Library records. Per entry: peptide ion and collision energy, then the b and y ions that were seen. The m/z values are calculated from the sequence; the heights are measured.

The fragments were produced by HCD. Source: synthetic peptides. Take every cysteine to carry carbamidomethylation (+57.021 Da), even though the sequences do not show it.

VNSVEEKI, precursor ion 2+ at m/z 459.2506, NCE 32
mass_to_charge: 132.102; intensity: 23; ann: y1
mass_to_charge: 214.119; intensity: 81; ann: b2
mass_to_charge: 260.197; intensity: 90; ann: y2
mass_to_charge: 301.151; intensity: 31; ann: b3
mass_to_charge: 389.239; intensity: 44; ann: y3
mass_to_charge: 518.282; intensity: 68; ann: y4
mass_to_charge: 529.262; intensity: 3; ann: b5
mass_to_charge: 617.350; intensity: 35; ann: y5
mass_to_charge: 704.383; intensity: 100; ann: y6
mass_to_charge: 818.425; intensity: 96; ann: y7

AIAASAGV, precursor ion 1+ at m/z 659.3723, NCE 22
mass_to_charge: 256.166; intensity: 10; ann: b3
mass_to_charge: 327.203; intensity: 31; ann: b4
mass_to_charge: 333.177; intensity: 31; ann: y4
mass_to_charge: 404.214; intensity: 33; ann: y5
mass_to_charge: 414.235; intensity: 40; ann: b5
mass_to_charge: 475.251; intensity: 14; ann: y6
mass_to_charge: 485.272; intensity: 86; ann: b6
mass_to_charge: 542.293; intensity: 100; ann: b7

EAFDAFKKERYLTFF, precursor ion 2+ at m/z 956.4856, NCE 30
mass_to_charge: 166.086; intensity: 7; ann: y1
mass_to_charge: 201.087; intensity: 43; ann: b2
mass_to_charge: 313.155; intensity: 29; ann: y2
mass_to_charge: 348.155; intensity: 14; ann: b3
mass_to_charge: 463.182; intensity: 29; ann: b4
mass_to_charge: 534.219; intensity: 43; ann: b5
mass_to_charge: 616.345; intensity: 14; ann: y9++
mass_to_charge: 681.288; intensity: 14; ann: b6
mass_to_charge: 689.880; intensity: 7; ann: y10++
mass_to_charge: 693.346; intensity: 14; ann: b11++
mass_to_charge: 725.398; intensity: 64; ann: y11++
mass_to_charge: 749.888; intensity: 64; ann: b12++
mass_to_charge: 782.912; intensity: 36; ann: y12++
mass_to_charge: 800.412; intensity: 86; ann: b13++
mass_to_charge: 846.451; intensity: 36; ann: y6
mass_to_charge: 856.446; intensity: 43; ann: y13++
mass_to_charge: 873.946; intensity: 100; ann: b14++
mass_to_charge: 891.964; intensity: 29; ann: y14++
mass_to_charge: 937.478; intensity: 14; ann: b8
mass_to_charge: 975.493; intensity: 64; ann: y7
mass_to_charge: 1103.588; intensity: 100; ann: y8
mass_to_charge: 1231.683; intensity: 86; ann: y9
mass_to_charge: 1378.752; intensity: 57; ann: y10
mass_to_charge: 1449.789; intensity: 14; ann: y11
mass_to_charge: 1564.816; intensity: 21; ann: y12